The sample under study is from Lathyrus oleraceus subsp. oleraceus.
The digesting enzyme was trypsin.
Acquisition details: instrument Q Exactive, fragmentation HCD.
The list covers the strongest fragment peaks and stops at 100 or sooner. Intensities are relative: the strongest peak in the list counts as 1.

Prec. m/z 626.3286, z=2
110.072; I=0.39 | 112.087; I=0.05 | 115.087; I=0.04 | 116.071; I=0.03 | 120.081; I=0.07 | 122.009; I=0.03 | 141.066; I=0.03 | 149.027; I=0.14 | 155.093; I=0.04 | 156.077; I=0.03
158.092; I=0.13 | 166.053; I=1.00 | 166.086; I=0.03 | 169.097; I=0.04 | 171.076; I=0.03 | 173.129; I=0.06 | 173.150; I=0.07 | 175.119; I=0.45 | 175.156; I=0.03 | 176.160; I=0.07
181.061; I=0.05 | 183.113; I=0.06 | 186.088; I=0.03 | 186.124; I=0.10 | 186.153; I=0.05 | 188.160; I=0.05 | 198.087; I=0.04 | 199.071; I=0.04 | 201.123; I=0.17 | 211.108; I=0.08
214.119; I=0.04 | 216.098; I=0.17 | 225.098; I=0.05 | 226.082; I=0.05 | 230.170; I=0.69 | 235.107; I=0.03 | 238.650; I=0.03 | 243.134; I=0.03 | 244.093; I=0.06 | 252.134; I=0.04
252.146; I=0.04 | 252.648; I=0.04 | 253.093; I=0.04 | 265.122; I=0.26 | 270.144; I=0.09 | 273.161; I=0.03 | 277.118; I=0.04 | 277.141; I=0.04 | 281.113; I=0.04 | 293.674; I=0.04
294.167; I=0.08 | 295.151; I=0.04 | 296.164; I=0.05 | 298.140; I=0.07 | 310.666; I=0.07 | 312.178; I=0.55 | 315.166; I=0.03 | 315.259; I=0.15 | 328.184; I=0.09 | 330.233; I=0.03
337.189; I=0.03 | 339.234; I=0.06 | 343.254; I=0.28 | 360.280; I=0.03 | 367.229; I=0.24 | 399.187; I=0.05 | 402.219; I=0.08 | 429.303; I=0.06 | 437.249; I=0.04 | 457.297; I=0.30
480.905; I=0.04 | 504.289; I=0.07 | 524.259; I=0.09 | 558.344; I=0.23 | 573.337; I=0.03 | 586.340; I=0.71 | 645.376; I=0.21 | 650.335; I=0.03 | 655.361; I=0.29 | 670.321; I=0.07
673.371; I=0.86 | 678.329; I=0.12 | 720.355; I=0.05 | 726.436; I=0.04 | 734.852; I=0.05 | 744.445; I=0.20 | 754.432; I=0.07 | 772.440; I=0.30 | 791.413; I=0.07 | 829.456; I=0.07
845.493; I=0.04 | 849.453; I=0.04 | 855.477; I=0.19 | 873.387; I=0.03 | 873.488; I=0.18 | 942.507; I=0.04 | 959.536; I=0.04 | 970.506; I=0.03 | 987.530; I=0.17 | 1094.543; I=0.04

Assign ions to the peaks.
* 166.053 = y1
* 186.124 = int NV-CO
* 198.087 = int TN-H2O
* 201.123 = y2-CH4SO
* 214.119 = int NV
* 216.098 = int TN
* 226.082 = int NE-H2O
* 230.170 = tag ion
* 244.093 = int NE
* 265.122 = y2
* 315.166 = y3-CH4SO
* 315.259 = a1
* 343.254 = b1
* 429.303 = a2
* 457.297 = b2
* 558.344 = a3
* 586.340 = b3
* 645.376 = a4
* 655.361 = b4-H2O
* 673.371 = b4
* 744.445 = a5
* 754.432 = b5-H2O
* 772.440 = b5
* 845.493 = a6
* 855.477 = b6-H2O
* 873.488 = b6
* 959.536 = a7
* 970.506 = b7-NH3
* 987.530 = b7

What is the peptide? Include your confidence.
(tmt)-LNESVTNVM(ox), 99%

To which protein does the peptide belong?
SMP domain-containing protein (KIW84_065611, A0A9D4WDI4, Pisum sativum), residues 251 to 259.